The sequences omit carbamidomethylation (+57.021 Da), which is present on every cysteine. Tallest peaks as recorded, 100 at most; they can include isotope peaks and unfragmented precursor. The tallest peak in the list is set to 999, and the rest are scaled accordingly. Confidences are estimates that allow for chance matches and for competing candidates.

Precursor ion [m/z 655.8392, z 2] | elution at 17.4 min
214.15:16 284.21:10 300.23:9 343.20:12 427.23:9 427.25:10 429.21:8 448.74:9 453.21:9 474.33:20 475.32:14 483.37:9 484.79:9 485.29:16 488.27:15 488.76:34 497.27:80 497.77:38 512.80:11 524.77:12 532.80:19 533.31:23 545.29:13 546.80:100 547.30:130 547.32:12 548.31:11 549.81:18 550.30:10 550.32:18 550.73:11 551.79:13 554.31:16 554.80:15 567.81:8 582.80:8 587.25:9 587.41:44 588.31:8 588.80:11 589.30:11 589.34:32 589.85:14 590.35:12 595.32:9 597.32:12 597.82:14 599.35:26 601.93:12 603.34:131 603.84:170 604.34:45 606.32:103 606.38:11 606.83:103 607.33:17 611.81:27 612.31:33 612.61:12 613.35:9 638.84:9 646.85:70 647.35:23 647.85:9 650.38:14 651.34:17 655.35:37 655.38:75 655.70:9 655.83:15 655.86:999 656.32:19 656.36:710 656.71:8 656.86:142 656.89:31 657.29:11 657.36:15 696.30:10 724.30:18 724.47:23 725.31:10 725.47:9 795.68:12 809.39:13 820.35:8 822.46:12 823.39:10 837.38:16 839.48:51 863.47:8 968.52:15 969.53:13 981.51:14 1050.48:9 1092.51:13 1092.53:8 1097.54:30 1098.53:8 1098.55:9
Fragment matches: 214.15 (b2); 300.23 (y3-H2O); 343.20 (b3); 474.33 (y4); 484.79 (y8^2); 497.27 (b8^2); 546.80 (b9^2); 587.25 (b5); 587.41 (y5); 588.31 (y5+i); 603.34 (b10^2); 606.32 (y10^2); 646.85 (precursor-H2O^2); 696.30 (a6); 724.30 (b6); 724.47 (y6); 725.31 (y6+i); 809.39 (a7); 820.35 (b7-NH3); 822.46 (y7-NH3); 837.38 (b7); 839.48 (y7); 968.52 (y8); 1092.51 (b9); 1097.54 (y9); 1098.53 (y9+i)
Top hit: VNEEDHLRVIS
Confidence in the match: 0.99
Intensity explained: 20%; Backbone bonds with an ion: 10 of 10; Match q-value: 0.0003; Precursor neutral mass: 1309.664 Da

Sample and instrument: Source organism: Homo sapiens. Enzyme: chymotrypsin. The data come from timsTOF Pro 2. MS2 resolution: low (0.5 m/z tolerance).